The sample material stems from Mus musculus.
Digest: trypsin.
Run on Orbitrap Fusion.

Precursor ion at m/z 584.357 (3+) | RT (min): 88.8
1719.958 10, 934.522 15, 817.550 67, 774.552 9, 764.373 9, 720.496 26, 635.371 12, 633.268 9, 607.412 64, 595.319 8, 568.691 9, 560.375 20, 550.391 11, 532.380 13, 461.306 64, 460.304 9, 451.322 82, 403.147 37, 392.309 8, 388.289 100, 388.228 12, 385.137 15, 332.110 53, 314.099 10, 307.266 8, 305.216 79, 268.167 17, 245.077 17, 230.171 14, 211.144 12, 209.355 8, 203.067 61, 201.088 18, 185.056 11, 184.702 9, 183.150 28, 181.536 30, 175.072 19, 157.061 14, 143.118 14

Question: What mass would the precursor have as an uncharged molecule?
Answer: 1750.049 Da, which is the difference m/z − 1.00728 multiplied by 3.

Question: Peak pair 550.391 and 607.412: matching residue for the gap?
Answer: They sit 57.021 apart, and that matches glycine (G) (residue mass 57.021).

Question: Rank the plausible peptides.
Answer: SDEAVK[TMTpro]PLGVK[TMTpro] [99%]

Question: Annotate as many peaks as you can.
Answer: 451.322 = y1, 550.391 = y2, 607.412 = y3, 720.496 = y4, 817.550 = y5, 203.067 = b2, 332.110 = b3, 403.147 = b4, 934.522 = b6, 532.380 = y2-18, 185.056 = b2-18, 314.099 = b3-18, 385.137 = b4-18, 175.072 = a2, 183.150 = internal-PL-28, 201.088 = internal-EA, 211.144 = internal-PL, 245.077 = internal-DE, 268.167 = internal-PLG, 305.216 = whole tag

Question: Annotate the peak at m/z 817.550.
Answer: You are looking at y5 at m/z 817.550, which corresponds to the last 5 residues (PLGVK), charge 1+.

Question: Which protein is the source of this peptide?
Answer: Fatty acid synthase (Fasn, P19096), residues 523 to 533.

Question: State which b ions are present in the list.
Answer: b2, b3, b4 and b6.

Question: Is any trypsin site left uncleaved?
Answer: None.